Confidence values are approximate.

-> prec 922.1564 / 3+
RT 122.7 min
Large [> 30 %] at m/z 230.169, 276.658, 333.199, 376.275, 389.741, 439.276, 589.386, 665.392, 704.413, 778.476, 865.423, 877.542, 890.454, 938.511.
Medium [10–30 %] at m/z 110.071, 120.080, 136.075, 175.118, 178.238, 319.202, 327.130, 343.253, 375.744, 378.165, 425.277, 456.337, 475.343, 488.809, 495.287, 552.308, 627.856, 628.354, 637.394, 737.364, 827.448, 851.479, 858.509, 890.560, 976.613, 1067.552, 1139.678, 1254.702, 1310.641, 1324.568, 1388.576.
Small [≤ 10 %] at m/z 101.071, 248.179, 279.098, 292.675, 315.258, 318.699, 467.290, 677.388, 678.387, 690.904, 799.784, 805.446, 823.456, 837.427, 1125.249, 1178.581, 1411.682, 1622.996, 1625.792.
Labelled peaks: 101.071 -> Q immonium | 110.071 -> H immonium | 120.080 -> F immonium | 136.075 -> Y immonium | 230.169 -> intact tag | 276.658 -> b4 2+ | 279.098 -> internal YD | 333.199 -> b5 2+ | 376.275 -> y1 | 378.165 -> internal VYD | 389.741 -> b6 2+ | 439.276 -> b7 2+ | 467.290 -> a3 | 475.343 -> y2 | 488.809 -> b8 2+ | 495.287 -> b3 | 552.308 -> b4 | 589.386 -> y3 | 627.856 -> b10 2+ | 628.354 -> b10 2+ M+1 | 637.394 -> a5 | 665.392 -> b5 | 677.388 -> b11 2+ | 704.413 -> y4 | 778.476 -> b6 | 851.479 -> y5 | 877.542 -> b7 | 938.511 -> y6 | 976.613 -> b8 | 1067.552 -> y7 | 1139.678 -> b9 | 1178.581 -> y8-NH3 | 1254.702 -> b10 | 1310.641 -> y9 | 1411.682 -> y10 | 1625.792 -> y12
Putative IDs:
#1 (tmt)-GAHGIIVVYDVTDQESFN(deam)NVK(tmt) | 98%
Modifications: a TMT 6/10/11-plex tag on the N-terminus, deamidation on N18 and a TMT 6/10/11-plex tag on K21 | Precursor mass error: -0.4 ppm | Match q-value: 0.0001 | Protein: small monomeric GTPase (RAB1A, A0ABI7ZMN3) | Position in protein: 125-145 | Taxon: Felis catus

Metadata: The sample under study is from Felis catus. Experimental condition: material: kidney cortex. The peptides result from digestion with trypsin. Run on Orbitrap Fusion Lumos.